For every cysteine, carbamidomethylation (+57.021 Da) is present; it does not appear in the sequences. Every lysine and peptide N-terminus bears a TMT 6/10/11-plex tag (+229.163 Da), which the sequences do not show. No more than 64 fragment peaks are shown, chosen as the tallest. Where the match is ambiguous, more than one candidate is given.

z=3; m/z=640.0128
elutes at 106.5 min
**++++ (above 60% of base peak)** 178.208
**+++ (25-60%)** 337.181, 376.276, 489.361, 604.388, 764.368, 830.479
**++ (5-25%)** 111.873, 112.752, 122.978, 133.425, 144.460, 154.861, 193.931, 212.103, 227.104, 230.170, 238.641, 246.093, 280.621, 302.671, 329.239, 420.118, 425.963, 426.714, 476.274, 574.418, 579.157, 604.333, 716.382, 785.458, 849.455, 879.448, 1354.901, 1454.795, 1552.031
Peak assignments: 830.479 y5, 489.361 y2, 604.388 y3, 764.368 b4, 376.276 y1, 604.333 b3, 329.239 b1, 476.274 b2, 230.170 intact tag
ID: VM[Oxidation]QCLPNPEDLK (99%)
Calculated mass: 1917.0106 Da; Error: +3.1 ppm; Explained intensity: 33%; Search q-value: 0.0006; From protein: Sushi domain-containing protein (A0ABI7W889); Position in protein: 160-171; Species: Felis catus; Measured neutral mass: 1917.017 Da; Residues the ladder does not order: L5-N7, P8-E9

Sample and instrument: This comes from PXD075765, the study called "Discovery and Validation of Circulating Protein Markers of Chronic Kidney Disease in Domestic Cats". The sample under study is from Felis catus. The study sought serum protein biomarkers for early detection of chronic kidney disease in domestic cats. Serum from cats with chronic kidney disease and healthy control cats was profiled by shotgun proteomics in two independent cohorts. The protease here was trypsin. The instrument used was Orbitrap Fusion Lumos.